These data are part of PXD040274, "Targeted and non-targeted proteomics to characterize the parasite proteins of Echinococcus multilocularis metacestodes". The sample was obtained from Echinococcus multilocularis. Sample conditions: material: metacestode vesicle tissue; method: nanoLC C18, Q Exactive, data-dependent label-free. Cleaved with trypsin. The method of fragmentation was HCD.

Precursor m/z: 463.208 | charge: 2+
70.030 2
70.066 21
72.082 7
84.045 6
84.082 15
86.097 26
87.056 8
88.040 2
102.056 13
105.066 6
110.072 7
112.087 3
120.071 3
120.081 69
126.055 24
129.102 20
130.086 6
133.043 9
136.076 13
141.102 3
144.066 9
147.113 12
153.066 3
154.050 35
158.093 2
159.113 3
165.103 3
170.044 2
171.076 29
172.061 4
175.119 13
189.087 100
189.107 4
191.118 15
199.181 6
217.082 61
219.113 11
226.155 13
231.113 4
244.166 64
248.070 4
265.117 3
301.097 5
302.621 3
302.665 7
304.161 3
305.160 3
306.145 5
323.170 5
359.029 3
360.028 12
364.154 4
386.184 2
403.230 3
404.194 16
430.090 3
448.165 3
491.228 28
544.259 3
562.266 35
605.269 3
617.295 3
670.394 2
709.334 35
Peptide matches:
1. SEFASC[Carbamidomethyl]PK (confidence 0.99)
Matched intensity: 67%
Bonds covered: 6 of 7
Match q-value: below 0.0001
Taxon: Echinococcus multilocularis
Precursor neutral mass: 924.401 Da
Stretches of unproven order: S1-E2
Fragment annotation:
147.11	y1 +K
244.17	y2 +P
404.19	y3 +C[Carbamidomethyl]
491.23	y4 +S
562.27	y5 +A
709.33	y6 +F
217.08	b2 +SE
364.15	b3 +F
129.10	y1-H2O
130.09	y1-NH3
226.16	y2-H2O
386.18	y3-H2O
544.26	y5-H2O
189.09	a2
191.12	internal-FA-CO
219.11	internal-FA
248.07	internal-SC[Carbamidomethyl]
306.15	internal-FAS
70.07	immonium P
84.05	immonium E-H2O
84.08	immonium K-NH3
102.06	immonium E
120.08	immonium F
133.04	immonium C(cam)